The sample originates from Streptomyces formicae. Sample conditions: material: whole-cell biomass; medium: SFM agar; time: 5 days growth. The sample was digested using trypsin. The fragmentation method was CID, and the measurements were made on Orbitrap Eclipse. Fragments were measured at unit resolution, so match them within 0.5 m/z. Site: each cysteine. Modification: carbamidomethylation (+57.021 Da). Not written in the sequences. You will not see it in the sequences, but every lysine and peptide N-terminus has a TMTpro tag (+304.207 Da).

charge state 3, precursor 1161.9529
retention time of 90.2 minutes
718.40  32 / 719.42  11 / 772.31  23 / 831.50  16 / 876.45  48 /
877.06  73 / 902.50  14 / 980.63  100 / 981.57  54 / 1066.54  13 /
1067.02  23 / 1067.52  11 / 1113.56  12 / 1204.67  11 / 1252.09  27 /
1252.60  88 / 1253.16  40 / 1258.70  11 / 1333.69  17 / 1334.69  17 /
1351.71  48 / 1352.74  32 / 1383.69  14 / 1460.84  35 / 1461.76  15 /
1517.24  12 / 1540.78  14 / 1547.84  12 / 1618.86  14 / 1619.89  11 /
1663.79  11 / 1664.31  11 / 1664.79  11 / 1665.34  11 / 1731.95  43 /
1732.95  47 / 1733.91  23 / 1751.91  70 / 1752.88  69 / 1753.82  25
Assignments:
y6: 980.63
y8 +YD: 1258.70
y10 +SD: 1460.84
y13 +PGH: 1751.91
y13^2+: 876.45
y17^2+: 1067.02
y23^2+: 1383.69
y27^2+: 1540.78
b5: 718.40
b6 +I: 831.50
b7 +A: 902.50
b10 +NST: 1204.67
b11 +F: 1351.71
b13 +PV: 1547.84
b14 +A: 1618.86
b15 +I: 1731.95
b20^2+: 1113.56
b22^2+ +YD: 1252.60
b27^2+: 1517.24
b11-H2O: 1333.69
b5 13C: 719.42
y6 13C: 981.57
b11 13C: 1352.74
y10 13C: 1461.76
b14 13C: 1619.89
b15 13C: 1732.95
y13 13C: 1752.88
Rank 1: VAAGDIANSTFPVAIPGHSDYDPYGVLK as its M+1 isotope
Confidence: 50%
Observed mass: 3482.837 Da (M+1 peak)